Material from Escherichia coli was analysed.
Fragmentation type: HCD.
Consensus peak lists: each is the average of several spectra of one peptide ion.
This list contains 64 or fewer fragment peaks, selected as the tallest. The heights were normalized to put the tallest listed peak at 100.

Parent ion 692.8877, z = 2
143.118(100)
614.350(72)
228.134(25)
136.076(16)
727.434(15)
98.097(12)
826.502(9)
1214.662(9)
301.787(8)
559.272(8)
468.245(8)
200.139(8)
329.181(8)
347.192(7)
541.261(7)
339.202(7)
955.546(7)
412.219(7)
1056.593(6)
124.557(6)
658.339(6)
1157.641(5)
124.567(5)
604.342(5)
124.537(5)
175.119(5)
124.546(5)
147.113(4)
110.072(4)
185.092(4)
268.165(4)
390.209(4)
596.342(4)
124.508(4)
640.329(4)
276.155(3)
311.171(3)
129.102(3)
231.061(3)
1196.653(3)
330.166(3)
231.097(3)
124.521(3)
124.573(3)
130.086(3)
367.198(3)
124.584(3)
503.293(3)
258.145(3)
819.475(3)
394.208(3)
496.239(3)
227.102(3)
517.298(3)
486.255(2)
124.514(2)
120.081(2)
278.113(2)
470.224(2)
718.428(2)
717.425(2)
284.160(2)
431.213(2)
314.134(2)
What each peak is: 147.11 = y1; 276.16 = y2; 347.19 = y3; 517.30 = y5; 614.35 = y6; 727.43 = y7; 826.50 = y8; 955.55 = y9; 1056.59 = y10; 1157.64 = y11; 1214.66 = y12; 228.13 = b2; 329.18 = b3; 559.27 = b5; 658.34 = b6; 129.10 = y1-H2O; 130.09 = y1-NH3; 258.15 = y2-H2O; 330.17 = y3-NH3; 596.34 = y6-H2O; 1196.65 = y12-H2O; 311.17 = b3-H2O; 412.22 = b4-H2O; 541.26 = b5-H2O; 640.33 = b6-H2O; 143.12 = a1; 200.14 = a2; 231.10 = int TE; 268.17 = int IPG; 339.20 = int PGLA; 431.21 = int TTEV; 468.25 = int PGLAE
Peptide call: (+57.02)-IGTTEVIPGLAEK (confidence 99%)
Modifications: carbamidomethylation on the N-terminus; Formula: C61H105N15O21; Protein match: Dipeptide-binding protein (dppA, P23847); Location: 69-81; Species: Escherichia coli; Order not shown by the fragments: G9-L10